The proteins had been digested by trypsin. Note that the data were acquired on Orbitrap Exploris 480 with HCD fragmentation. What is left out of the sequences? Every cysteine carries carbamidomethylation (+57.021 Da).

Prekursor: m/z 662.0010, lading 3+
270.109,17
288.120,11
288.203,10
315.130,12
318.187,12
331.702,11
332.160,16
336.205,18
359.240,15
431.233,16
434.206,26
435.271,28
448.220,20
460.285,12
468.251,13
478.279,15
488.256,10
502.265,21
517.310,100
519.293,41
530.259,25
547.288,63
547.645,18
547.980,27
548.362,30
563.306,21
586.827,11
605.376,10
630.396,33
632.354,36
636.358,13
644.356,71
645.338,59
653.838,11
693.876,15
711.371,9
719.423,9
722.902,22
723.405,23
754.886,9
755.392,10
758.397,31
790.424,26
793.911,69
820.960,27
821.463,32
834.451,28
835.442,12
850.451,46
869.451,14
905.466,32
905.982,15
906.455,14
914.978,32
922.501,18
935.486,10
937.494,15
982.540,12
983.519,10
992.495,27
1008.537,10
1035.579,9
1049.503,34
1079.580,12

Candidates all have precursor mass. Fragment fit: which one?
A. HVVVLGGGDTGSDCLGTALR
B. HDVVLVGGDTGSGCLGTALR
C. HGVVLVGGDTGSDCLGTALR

Selected: A, HVVVLGGGDTGSDCLGTALR.

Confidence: 0.99
Peak annotations:
mz,ion
517.310,y5+
1049.503,y10+
630.396,y6+
905.466,y8+
914.978,y19-H2O++
548.362,b5+
834.451,b9+
435.271,b4+
992.495,y9+
790.424,y7+
336.205,b3+
359.240,y3+
468.251,b10++
460.285,y4+
318.187,b3-H2O+
331.702,b7++
605.376,b6+
935.486,b10+
288.203,y2+
719.423,b8+